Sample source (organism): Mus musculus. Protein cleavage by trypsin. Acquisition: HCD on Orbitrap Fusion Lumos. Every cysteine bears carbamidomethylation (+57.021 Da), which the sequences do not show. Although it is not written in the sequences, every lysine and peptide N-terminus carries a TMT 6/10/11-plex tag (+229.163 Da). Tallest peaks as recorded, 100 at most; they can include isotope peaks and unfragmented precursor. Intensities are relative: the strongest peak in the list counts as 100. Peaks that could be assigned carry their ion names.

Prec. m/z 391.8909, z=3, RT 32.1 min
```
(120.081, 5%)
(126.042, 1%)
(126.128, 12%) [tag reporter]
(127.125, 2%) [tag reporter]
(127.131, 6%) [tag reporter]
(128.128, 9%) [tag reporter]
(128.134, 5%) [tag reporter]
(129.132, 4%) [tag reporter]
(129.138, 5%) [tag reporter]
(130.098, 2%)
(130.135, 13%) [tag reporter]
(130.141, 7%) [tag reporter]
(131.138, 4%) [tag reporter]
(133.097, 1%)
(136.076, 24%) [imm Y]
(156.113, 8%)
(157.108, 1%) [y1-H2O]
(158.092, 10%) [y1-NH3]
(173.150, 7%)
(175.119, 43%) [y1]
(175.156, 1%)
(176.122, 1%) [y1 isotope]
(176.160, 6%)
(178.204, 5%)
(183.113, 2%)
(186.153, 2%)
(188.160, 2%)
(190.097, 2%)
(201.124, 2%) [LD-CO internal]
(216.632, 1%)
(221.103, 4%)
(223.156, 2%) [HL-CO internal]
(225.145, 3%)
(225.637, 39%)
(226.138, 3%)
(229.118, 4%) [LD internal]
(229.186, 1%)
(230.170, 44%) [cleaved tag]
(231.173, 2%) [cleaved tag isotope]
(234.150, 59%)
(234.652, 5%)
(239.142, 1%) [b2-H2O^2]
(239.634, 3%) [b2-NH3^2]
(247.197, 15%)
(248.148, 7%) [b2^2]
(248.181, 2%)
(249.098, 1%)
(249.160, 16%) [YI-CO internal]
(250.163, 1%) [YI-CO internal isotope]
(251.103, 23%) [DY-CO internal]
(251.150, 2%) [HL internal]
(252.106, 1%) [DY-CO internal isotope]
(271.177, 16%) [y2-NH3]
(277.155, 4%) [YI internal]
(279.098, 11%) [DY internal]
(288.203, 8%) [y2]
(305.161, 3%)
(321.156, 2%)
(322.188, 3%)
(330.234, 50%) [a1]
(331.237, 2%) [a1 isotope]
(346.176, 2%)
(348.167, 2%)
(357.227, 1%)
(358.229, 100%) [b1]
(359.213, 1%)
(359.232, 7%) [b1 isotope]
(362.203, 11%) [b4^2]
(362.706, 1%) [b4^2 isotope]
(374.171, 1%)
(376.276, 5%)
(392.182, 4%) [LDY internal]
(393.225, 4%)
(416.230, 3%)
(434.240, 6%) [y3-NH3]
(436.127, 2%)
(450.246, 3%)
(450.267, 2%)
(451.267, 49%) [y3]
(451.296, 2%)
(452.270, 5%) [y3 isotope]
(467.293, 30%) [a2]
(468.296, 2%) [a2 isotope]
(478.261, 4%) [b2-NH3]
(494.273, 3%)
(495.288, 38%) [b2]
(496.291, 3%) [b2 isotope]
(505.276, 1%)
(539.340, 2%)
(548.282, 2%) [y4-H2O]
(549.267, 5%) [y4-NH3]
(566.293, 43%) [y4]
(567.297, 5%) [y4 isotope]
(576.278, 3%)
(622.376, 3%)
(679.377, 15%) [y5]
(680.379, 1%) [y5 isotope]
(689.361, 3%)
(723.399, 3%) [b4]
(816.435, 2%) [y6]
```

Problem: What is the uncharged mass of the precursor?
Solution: 1172.651 Da. Working: subtract the proton mass 1.00728 from the m/z, then multiply by 3.

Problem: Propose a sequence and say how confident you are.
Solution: QHLDYIR
Conf.: 99%